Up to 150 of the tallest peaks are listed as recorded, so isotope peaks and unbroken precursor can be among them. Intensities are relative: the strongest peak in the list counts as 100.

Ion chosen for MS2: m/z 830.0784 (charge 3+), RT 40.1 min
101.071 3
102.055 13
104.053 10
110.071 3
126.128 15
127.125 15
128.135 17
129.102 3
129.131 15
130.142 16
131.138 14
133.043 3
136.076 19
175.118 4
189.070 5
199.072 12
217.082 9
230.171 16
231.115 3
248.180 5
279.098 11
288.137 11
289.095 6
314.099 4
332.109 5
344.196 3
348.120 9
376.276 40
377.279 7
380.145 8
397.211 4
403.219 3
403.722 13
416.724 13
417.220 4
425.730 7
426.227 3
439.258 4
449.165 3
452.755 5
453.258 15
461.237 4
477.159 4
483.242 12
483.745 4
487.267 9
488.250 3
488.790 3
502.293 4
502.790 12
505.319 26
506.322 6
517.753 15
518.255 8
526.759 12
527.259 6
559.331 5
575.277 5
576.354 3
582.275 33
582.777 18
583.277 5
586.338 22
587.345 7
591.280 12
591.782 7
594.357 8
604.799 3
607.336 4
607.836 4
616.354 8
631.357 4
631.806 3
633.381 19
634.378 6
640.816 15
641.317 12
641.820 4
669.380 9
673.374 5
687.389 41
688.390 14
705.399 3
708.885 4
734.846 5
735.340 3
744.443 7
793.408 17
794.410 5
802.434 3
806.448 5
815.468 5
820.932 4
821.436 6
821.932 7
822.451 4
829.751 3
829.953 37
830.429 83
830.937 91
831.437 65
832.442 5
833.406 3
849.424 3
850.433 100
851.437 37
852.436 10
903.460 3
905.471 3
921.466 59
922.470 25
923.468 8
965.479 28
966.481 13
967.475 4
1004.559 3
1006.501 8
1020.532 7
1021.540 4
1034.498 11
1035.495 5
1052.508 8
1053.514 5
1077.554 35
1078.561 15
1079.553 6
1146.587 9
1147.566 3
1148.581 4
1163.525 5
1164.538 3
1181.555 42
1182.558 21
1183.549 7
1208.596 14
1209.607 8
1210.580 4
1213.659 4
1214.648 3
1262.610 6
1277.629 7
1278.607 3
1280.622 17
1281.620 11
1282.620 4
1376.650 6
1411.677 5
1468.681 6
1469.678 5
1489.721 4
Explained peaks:
101.071	imm Q
102.055	imm E
104.053	imm M
126.128	tag reporter
127.125	tag reporter
128.135	tag reporter
129.131	tag reporter
130.142	tag reporter
131.138	tag reporter
133.043	imm C(cam)
136.076	imm Y
189.070	internal-MG
199.072	internal-SE-H2O
217.082	internal-SE
230.171	tag ion
231.115	internal-VM
279.098	internal-YD
288.137	internal-VMG
289.095	internal-C[Carbamidomethyl]Q
314.099	internal-DSE-H2O
332.109	internal-DSE
376.276	y(1)
377.279	y(1) 13C
380.145	internal-TYD
397.211	y(4)++
461.237	y(6)++
487.267	b(3)
505.319	y(2)
506.322	y(2) 13C
586.338	b(4)
587.345	b(4) 13C
604.799	y(9)++
616.354	y(3)-NH3
633.381	y(3)
634.378	y(3) 13C
669.380	b(5)-H2O
687.389	b(5)
688.390	b(5) 13C
793.408	y(4)
794.410	y(4) 13C
833.406	y(5)-NH3
850.433	y(5)
851.437	y(5) 13C
852.436	y(5) 13C2
903.460	y(6)-H2O
921.466	y(6)
922.470	y(6) 13C
923.468	y(6) 13C2
965.479	b(7)
966.481	b(7) 13C
1020.532	y(7)
1021.540	y(7) 13C
1034.498	b(8)-H2O
1035.495	b(8)-H2O 13C
1052.508	b(8)
1053.514	b(8) 13C
1077.554	y(8)
1078.561	y(8) 13C
1181.555	b(9)
1182.558	b(9) 13C
1208.596	y(9)
1209.607	y(9) 13C
1262.610	b(10)-H2O
1280.622	b(10)
1281.620	b(10) 13C
1282.620	b(10) 13C2
1411.677	b(11)
1468.681	b(12)
1469.678	b(12) 13C
First choice: [TMT6plex]-AADVTYDSEVMGVAGC[Carbamidomethyl]QEK[TMT6plex], probability 99%
Mods: a TMT 6/10/11-plex tag on the N-terminus, carbamidomethylation on C16 and a TMT 6/10/11-plex tag on K19 | Molecular formula: C99[13C]8H172N24[15N]2O37S2 | Precursor error: +4.3 ppm | Share of listed intensity explained: 57% | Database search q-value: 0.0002 | Source protein: A-kinase anchor protein 12 (Akap12, Q5QD51) | Position in protein: 1262-1280 | Observed mass: 2487.213 Da

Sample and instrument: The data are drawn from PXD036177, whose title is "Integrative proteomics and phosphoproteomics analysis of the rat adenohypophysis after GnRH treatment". The sample was sourced from Rattus norvegicus. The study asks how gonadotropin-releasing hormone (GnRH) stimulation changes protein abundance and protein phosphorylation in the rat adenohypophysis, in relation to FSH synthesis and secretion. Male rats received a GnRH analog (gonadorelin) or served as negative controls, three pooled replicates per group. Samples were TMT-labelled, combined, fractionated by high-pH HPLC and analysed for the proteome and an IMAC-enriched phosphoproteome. Sample details: material: adenohypophysis; multiplexed conditions: negative control and GnRH (gonadorelin) treated. Digestion enzyme: trypsin. Mass spectrometer Q Exactive HF, fragmentation HCD.